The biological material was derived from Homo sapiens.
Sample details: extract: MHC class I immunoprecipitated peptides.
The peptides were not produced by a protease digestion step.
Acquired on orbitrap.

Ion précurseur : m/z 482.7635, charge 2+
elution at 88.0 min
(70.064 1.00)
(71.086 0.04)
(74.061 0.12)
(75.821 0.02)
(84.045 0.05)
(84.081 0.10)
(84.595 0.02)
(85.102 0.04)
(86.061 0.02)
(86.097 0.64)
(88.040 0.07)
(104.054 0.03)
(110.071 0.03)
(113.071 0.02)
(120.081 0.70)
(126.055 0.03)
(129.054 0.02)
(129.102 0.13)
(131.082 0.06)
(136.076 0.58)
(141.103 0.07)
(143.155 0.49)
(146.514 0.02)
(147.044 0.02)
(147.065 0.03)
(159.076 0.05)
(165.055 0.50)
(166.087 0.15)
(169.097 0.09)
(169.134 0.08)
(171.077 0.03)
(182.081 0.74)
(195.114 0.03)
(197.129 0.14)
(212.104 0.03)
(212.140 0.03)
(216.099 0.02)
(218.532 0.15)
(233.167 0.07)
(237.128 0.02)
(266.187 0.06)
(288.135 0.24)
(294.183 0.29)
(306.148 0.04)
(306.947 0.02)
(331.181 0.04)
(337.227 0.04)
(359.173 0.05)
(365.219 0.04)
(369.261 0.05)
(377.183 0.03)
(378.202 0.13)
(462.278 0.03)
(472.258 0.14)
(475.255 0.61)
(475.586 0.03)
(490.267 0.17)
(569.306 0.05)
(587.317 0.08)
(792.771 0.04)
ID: GTFIAPPVY 95%
Modified residues: none
Molecular formula: C48H69N9O12
Error: +6.1 ppm
Cleavages seen: 5 of 8
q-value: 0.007
Species: Homo sapiens
Neutral mass: 963.512 Da
Residues whose order the peaks leave open: G1-T2, I4-A5, P7-V8
Labelled peaks:
m/z 70.064: imm. P
m/z 74.061: imm. T
m/z 86.097: imm. L/I
m/z 120.081: imm. F
m/z 131.082: a2
m/z 136.076: imm. Y
m/z 141.103: int AP-28
m/z 159.076: b2
m/z 169.097: int AP
m/z 169.134: int PV-28
m/z 182.081: y1
m/z 195.114: int PP
m/z 197.129: int PV
m/z 288.135: b3-18
m/z 294.183: int PPV
m/z 306.148: b3
m/z 365.219: int APPV
m/z 378.202: y3
m/z 472.258: b5-18
m/z 475.255: y4
m/z 490.267: b5
m/z 569.306: b6-18
m/z 587.317: b6